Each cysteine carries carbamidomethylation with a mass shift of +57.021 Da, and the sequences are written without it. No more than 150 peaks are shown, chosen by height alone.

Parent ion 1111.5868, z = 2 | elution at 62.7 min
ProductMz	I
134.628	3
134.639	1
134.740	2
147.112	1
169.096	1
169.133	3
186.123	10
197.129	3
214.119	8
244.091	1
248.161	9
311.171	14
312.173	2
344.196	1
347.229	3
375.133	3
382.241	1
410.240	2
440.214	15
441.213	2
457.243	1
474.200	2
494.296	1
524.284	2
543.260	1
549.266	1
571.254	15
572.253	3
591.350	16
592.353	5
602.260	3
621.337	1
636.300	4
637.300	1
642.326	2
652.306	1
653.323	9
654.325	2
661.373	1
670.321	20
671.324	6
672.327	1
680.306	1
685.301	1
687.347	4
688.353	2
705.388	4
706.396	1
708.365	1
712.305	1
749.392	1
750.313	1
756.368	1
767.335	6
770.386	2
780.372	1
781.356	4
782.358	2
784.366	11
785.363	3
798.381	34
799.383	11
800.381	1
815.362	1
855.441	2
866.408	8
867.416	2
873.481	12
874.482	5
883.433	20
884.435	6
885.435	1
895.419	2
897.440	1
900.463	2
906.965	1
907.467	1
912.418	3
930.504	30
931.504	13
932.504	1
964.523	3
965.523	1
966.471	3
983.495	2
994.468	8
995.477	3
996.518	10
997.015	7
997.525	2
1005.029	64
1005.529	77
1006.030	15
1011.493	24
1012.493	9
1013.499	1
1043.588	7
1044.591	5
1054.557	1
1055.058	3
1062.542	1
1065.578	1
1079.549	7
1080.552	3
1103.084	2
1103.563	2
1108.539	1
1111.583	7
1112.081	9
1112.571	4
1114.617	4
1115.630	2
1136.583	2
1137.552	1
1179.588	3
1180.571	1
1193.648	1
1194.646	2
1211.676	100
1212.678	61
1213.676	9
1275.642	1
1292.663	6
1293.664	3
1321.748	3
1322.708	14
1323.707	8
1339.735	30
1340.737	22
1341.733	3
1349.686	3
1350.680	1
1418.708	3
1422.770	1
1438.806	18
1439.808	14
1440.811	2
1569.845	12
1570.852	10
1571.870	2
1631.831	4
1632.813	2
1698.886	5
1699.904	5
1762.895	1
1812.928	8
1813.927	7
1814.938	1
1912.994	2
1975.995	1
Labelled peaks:
147.112 → y(1)
248.161 → y(2)
347.229 → y(3)
494.296 → y(4)
591.350 → y(5)
705.388 → y(6)
873.481 → y(8)
930.504 → y(9)
1043.588 → y(10)
1114.617 → y(11)
1211.676 → y(12)
1339.735 → y(13)
1438.806 → y(14)
1569.845 → y(15)
1698.886 → y(16)
1812.928 → y(17)
906.965 → y(17)++
1005.029 → y(19)++
1054.557 → y(20)++
214.119 → b(2)
311.171 → b(3)
410.240 → b(4)
524.284 → b(5)
653.323 → b(6)
784.366 → b(7)
883.433 → b(8)
1011.493 → b(9)
1108.539 → b(10)
1179.588 → b(11)
1292.663 → b(12)
1349.686 → b(13)
1631.831 → b(16)
1194.646 → y(12)-NH3
1322.708 → y(13)-NH3
996.518 → y(19)-NH3++
636.300 → b(6)-NH3
767.335 → b(7)-NH3
866.408 → b(8)-NH3
994.468 → b(9)-NH3
1275.642 → b(12)-NH3
186.123 → a(2)
382.241 → a(4)
756.368 → a(7)
855.441 → a(8)
983.495 → a(9)
1080.552 → a(10)
1111.583 → precursor++
169.096 → int(PA)
169.133 → int(VP-CO)
197.129 → int(VP)
244.091 → int(NE)
344.196 → int(PFV)
375.133 → int(NEM)
440.214 → int(PVNE)
474.200 → int(VNEM)
571.254 → int(PVNEM)
670.321 → int(PVNEMV)
312.173 → b(3) 13C
441.213 → int(PVNE) 13C
572.253 → int(PVNEM) 13C
592.353 → y(5) 13C
637.300 → b(6)-NH3 13C
654.325 → b(6) 13C
671.324 → int(PVNEMV) 13C
672.327 → int(PVNEMV) 13C2
706.396 → y(6) 13C
785.363 → b(7) 13C
867.416 → b(8)-NH3 13C
874.482 → y(8) 13C
884.435 → b(8) 13C
885.435 → b(8) 13C2
907.467 → y(17)++ 13C
931.504 → y(9) 13C
932.504 → y(9) 13C2
995.477 → b(9)-NH3 13C
997.015 → y(19)-NH3++ 13C
997.525 → y(19)-NH3++ 13C2
1005.529 → y(19)++ 13C
1006.030 → y(19)++ 13C2
1012.493 → b(9) 13C
1013.499 → b(9) 13C2
1044.591 → y(10) 13C
1055.058 → y(20)++ 13C
1112.081 → precursor++ 13C
1115.630 → y(11) 13C
1212.678 → y(12) 13C
1213.676 → y(12) 13C2
1293.664 → b(12) 13C
1323.707 → y(13)-NH3 13C
1340.737 → y(13) 13C
1341.733 → y(13) 13C2
1350.680 → b(13) 13C
1439.808 → y(14) 13C
1440.811 → y(14) 13C2
1570.852 → y(15) 13C
1699.904 → y(16) 13C
1813.927 → y(17) 13C
1814.938 → y(17) 13C2
Top hit: NVPVNEMVQPALGPANPFVTK (secure, 99%)
Mods: none; Chemical formula: C100H160N26O29S; Calculated monoisotopic mass: 2221.1565 Da; Error: +1.1 ppm; Intensity explained: 87%; Species: Schizosaccharomyces pombe

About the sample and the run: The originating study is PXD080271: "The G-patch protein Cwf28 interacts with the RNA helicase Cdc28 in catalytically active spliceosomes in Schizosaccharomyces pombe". This sample is of Schizosaccharomyces pombe origin. The study asks which proteins associate with the essential fission yeast G-patch protein Cwf28, to place it within the spliceosome. Native Cwf28-containing complexes were isolated by tandem affinity purification from a TAP-tagged strain and identified by LC-MS/MS. Two biological replicates were each measured in technical duplicate, with no control pulldown. Sample details: strain: h- cwf28-TAP::KanMX4; genotype: Cwf28 C-terminally TAP-tagged; material: tandem affinity purification eluate from cells; treatment: bait: Cwf28-TAP; medium: YE + 5S, 32 °C; extract: tandem affinity purification, tryptic digest. The proteins underwent trypsin digestion. The peptide ions were fragmented by HCD; the mass spectrometer was LTQ Orbitrap Elite.